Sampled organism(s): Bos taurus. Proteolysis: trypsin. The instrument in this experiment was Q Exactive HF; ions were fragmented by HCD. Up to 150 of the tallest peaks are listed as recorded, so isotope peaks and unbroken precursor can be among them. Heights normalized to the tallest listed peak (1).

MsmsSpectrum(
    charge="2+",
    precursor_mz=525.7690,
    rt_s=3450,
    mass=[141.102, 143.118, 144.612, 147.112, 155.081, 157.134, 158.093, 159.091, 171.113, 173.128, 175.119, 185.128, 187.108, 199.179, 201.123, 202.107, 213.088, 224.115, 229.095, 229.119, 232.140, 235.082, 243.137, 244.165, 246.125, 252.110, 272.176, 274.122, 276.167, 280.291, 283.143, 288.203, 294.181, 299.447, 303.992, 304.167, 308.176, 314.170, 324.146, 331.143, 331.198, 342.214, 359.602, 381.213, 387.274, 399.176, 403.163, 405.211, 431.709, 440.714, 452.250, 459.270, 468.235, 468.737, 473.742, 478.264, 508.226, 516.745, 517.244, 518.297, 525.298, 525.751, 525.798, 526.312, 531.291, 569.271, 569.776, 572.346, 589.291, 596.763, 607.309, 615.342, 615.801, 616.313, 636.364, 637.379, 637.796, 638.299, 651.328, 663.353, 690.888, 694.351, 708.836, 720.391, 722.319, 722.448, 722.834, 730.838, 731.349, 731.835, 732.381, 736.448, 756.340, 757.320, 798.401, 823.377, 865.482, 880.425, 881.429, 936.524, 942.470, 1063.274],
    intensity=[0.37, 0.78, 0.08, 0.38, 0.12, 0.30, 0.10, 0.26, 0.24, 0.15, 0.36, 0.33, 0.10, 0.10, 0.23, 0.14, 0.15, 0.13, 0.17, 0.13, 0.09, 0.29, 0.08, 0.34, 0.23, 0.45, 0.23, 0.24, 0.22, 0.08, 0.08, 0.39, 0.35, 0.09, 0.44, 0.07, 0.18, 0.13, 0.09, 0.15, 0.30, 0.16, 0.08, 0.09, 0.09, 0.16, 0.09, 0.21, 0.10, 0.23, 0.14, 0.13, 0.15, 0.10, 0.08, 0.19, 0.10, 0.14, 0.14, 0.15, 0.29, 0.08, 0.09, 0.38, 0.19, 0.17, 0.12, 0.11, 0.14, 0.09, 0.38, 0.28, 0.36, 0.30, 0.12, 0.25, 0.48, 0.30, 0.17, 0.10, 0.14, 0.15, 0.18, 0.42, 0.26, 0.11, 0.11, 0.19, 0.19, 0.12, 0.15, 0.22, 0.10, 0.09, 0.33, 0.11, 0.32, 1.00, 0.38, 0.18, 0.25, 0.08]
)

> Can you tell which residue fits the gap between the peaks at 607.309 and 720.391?
They sit 113.082 apart, and that matches leucine or isoleucine (L/I) (residue mass 113.084).

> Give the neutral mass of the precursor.
1049.523 Da, found by subtracting 1.00728 from the m/z and multiplying the difference by 2.

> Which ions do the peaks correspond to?
147.112 y1, 244.165 y2, 331.198 y3, 478.264 y4, 607.309 y5, 720.391 y6, 880.425 y7, 440.714 y7(2+), 171.113 b2, 331.143 b3, 314.170 y3-NH3, 589.291 y5-H2O, 431.709 y7-H2O(2+), 143.118 a2, 403.163 C[Carbamidomethyl]LE internal, 881.429 y7 13C

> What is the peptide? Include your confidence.
AVC[Carbamidomethyl]LEFSPK
Assignment confidence: almost certain

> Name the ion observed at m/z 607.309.
The ion y5 accounts for m/z 607.309: the last 5 residues (EFSPK), charge 1+.

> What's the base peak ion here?
The signal at m/z 880.425 is annotated y7: the last 7 residues (CLEFSPK), charge 1+.